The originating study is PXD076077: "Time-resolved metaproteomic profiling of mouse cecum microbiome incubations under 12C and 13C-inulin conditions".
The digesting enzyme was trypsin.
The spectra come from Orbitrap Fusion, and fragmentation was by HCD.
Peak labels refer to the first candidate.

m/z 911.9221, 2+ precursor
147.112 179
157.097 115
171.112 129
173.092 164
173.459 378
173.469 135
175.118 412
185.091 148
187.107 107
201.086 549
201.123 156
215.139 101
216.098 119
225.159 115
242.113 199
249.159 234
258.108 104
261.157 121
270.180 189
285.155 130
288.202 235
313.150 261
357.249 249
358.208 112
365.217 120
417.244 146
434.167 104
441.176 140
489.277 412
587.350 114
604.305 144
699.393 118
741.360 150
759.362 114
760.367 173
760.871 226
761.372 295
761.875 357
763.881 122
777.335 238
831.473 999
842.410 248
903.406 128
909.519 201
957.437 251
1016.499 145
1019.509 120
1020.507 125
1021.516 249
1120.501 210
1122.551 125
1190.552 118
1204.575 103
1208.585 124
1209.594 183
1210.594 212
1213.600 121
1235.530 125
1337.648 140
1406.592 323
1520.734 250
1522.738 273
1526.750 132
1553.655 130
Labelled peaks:
171.112 b2
175.118 y1
216.098 GTG internal
270.180 b3
417.244 b4
434.167 FGND internal
489.277 y5
604.305 y6
741.360 y7
777.335 y14²⁺
842.410 y8
903.406 precursor-NH3²⁺
957.437 y9
1120.501 y10
1235.530 y11
1406.592 y13
1553.655 y14
Candidate sequences:
* LGVFGNDYDTHDGTGVR, probability 99%
Modifications: none | Formula: C78H115N23O28 | Calculated monoisotopic mass: 1821.8282 Da | Mass error: +0.8 ppm | Bonds covered: 11 of 16 | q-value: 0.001 | Termini: one end was not made by the enzyme | Order not fixed by the main ion series: L1-G2, G5-N6, G13-V16